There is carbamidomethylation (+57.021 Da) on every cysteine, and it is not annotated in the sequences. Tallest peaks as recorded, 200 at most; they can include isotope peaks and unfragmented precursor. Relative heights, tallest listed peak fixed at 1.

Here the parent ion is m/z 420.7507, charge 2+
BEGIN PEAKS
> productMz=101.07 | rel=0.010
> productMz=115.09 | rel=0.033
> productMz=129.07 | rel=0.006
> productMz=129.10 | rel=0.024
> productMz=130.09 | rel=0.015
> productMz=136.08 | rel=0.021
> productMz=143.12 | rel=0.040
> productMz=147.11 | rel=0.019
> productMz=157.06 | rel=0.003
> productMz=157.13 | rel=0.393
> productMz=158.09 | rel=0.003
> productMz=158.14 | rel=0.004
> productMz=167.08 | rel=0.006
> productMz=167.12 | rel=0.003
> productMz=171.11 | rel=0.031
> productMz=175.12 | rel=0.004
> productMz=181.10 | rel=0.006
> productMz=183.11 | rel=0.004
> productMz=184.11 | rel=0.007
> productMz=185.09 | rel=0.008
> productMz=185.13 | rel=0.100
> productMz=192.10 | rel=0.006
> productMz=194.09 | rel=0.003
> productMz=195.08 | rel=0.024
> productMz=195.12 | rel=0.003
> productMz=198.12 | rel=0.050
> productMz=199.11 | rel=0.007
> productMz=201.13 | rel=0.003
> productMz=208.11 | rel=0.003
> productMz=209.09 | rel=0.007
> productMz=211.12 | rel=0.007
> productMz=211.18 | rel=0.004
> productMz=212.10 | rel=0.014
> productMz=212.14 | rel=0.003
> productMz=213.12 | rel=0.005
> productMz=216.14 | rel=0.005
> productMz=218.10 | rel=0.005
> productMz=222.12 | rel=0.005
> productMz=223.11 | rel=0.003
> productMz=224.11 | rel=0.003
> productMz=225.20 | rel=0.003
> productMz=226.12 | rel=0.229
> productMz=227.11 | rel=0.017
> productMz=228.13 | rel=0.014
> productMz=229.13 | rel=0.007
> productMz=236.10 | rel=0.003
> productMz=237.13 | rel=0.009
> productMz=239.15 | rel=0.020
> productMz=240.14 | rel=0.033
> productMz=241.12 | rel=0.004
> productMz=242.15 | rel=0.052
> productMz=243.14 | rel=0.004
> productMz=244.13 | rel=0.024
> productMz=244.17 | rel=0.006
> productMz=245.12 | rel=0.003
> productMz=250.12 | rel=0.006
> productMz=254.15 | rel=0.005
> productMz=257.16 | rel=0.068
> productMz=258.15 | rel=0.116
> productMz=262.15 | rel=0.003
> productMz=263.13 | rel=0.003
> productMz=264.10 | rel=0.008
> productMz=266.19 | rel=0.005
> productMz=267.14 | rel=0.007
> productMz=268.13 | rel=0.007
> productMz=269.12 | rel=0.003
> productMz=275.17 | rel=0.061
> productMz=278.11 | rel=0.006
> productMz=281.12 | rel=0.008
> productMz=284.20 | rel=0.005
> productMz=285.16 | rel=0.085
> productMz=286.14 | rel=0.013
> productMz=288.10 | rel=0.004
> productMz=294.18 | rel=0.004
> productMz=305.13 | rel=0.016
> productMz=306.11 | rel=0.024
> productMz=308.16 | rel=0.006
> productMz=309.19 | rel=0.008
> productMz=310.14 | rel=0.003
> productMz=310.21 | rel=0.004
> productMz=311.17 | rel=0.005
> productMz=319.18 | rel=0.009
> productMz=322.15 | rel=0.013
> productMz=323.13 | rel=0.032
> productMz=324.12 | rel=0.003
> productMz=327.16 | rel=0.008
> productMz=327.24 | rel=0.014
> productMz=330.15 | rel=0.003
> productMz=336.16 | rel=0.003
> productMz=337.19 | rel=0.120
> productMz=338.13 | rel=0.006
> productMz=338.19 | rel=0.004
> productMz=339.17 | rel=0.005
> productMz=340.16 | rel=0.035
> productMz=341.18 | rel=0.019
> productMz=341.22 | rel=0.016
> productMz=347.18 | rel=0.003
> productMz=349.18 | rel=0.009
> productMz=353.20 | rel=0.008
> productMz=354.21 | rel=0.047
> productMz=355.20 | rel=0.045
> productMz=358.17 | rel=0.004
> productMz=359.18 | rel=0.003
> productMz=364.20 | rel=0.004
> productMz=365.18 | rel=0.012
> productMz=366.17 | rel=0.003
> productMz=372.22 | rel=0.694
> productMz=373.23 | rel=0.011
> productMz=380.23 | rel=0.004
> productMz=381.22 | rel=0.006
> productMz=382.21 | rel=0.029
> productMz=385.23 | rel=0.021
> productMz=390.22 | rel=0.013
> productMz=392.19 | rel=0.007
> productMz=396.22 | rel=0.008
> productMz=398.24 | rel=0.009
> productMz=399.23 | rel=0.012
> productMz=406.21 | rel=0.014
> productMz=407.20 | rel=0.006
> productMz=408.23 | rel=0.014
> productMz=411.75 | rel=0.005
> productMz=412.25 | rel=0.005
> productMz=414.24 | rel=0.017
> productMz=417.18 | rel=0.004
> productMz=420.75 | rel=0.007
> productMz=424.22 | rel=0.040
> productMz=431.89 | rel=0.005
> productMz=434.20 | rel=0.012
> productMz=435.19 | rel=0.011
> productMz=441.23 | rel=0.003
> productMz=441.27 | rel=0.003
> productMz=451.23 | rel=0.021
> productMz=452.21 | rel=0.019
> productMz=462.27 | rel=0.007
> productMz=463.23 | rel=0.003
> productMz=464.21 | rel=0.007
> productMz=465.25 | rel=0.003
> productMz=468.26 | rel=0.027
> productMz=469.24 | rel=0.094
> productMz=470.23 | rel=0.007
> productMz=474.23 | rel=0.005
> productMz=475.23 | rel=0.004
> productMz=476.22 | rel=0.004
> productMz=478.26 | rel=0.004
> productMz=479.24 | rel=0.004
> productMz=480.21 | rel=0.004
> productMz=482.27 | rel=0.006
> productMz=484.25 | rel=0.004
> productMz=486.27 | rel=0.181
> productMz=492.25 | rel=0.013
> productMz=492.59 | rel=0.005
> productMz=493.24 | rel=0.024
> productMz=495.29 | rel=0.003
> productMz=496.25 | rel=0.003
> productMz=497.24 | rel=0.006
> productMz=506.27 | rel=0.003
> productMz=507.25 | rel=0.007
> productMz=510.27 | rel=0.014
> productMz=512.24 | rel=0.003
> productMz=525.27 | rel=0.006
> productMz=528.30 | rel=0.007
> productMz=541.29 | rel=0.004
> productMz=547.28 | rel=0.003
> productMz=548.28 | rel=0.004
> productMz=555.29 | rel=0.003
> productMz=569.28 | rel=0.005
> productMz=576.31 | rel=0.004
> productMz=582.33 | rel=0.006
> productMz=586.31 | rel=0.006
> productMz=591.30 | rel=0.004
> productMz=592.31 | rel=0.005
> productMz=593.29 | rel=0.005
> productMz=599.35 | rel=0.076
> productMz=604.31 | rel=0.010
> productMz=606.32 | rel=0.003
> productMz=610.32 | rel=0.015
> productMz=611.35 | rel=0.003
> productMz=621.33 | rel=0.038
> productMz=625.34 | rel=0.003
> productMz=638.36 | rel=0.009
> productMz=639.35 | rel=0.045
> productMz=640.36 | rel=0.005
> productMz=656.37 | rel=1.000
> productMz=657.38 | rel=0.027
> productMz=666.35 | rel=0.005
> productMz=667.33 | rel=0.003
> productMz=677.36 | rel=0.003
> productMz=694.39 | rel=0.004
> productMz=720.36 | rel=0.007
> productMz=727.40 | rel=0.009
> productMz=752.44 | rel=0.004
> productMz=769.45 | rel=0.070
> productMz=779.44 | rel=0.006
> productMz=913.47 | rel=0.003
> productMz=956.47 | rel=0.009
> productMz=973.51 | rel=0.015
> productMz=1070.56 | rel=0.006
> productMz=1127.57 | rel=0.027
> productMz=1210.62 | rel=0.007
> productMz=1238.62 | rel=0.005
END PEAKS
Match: ALGLNPQK, near certain
Modified residues: none
Chemical formula: C37H65N11O11
Theoretical neutral mass: 839.4865 Da
Mass error: +0.4 ppm
Intensity explained: 72%
Source protein: Serpin domain-containing protein (A0A5F9CUK5)
Protein positions: 102-109
Measured neutral mass: 839.487 Da
Fragment ions: 656.37 y6 | 372.22 y3 | 157.13 a2 | 226.12 int PQ | 486.27 y4 | 258.15 y2-NH3 | 185.13 b2 | 469.24 y4-NH3 | 285.16 int GLN | 599.35 y5 | 769.45 y7 | 257.16 y2-H2O | 275.17 y2 | 242.15 b3 | 198.12 int PQ-CO | 354.21 y3-H2O | 639.35 y6-NH3 | 355.20 y3-NH3 | 143.12 int LG-CO | 171.11 int LG | 382.21 int GLNP | 657.38 y6 isotope | 468.26 y4-H2O | 129.10 y1-H2O | 385.23 y7 2+ | 147.11 y1 | 130.09 y1-NH3 | 212.10 int NP | 228.13 int LN | 373.23 y3 isotope | 101.07 imm. Q | 398.24 int LGLN | 184.11 int NP-CO | 420.75 p 2+ | 582.33 y5-NH3 | 411.75 p-H2O 2+ | 158.14 a2 isotope | 694.39 b7 | 752.44 y7-NH3 | 677.36 b7-NH3 | 167.12 b2-H2O

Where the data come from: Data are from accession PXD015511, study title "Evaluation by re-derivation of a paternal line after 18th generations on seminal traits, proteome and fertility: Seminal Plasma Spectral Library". Sample source (organism): Oryctolagus cuniculus. Recorded for this sample: strain: paternal line R; material: seminal plasma; extract: 1D SDS-PAGE gel slices, in-gel trypsin digest. Digestion protease: trypsin. The instrument was TripleTOF 5600.